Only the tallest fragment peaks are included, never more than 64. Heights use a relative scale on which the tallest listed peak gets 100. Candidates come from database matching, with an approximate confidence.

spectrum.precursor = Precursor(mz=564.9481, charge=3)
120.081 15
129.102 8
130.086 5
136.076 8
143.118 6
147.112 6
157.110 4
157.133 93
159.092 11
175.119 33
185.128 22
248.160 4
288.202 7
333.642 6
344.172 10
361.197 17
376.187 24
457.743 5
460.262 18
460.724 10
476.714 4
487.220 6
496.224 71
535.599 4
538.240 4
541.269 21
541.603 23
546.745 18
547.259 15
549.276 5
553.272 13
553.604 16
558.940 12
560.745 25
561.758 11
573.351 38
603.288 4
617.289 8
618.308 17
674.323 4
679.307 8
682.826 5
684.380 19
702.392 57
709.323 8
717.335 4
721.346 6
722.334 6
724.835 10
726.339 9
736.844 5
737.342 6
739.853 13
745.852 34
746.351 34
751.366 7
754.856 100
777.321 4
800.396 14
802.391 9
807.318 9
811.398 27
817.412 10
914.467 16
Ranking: no peptide assigned
Measured neutral mass: 1691.822 Da

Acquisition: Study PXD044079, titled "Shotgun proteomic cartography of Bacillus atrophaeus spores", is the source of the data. Species: Bacillus atrophaeus ATCC 9372. Experimental condition: strain: ATCC 9372; material: spores; extract: SDS-PAGE single band, trypsin digest. Protein cleavage by trypsin. Which instrument? Q Exactive HF.